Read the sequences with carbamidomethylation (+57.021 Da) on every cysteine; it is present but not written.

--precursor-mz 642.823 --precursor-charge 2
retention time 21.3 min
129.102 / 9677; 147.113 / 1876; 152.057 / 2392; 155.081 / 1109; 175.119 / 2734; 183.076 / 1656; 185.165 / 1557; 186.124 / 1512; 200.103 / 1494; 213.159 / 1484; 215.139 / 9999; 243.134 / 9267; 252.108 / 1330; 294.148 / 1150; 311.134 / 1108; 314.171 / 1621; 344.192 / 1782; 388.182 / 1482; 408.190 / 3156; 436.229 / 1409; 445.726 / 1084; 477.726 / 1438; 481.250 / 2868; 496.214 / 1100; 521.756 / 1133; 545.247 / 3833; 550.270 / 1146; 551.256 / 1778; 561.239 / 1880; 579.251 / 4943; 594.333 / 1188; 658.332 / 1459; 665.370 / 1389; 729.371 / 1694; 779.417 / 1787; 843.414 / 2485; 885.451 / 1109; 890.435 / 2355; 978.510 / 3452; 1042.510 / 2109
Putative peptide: LEAQNALHNM[Oxidation]K
How sure: 0.99
Monoisotopic mass: 1283.6292 Da
Protein match: CUGBP Elav-like family member 1 (CELF1, Q92879)
Location: 73-83
Protein's organism: Homo sapiens
Order taken from the database: L1-E2
Matched peaks: {"a2": 215.139, "y1-H2O": 129.102, "b2": 243.134, "y4": 545.247, "y9-CH4SO": 978.510, "y3": 408.190, "y4-CH4SO": 481.250, "y7": 843.414, "y9": 1042.510, "y1": 147.113, "y7-CH4SO": 779.417, "y3-CH4SO": 344.192, "y6": 729.371, "b3": 314.171, "internal-AQ": 200.103, "y5": 658.332, "y8-NH3++": 477.726, "internal-NALH": 436.229, "y6-CH4SO": 665.370, "internal-HN": 252.108, "y5-CH4SO": 594.333, "y2": 294.148, "y9++": 521.756}

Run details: Source organism: Homo sapiens. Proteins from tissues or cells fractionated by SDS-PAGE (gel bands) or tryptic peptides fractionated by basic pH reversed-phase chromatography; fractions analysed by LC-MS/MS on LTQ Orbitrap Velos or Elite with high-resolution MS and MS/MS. Conditions of this sample: clinical group: histologically normal; time: fetal; material: testis; extract: basic reversed-phase peptide fractionation; method: basic reversed-phase fractionation, LTQ Orbitrap Elite; fraction: 19. Precursor fragmentation: HCD.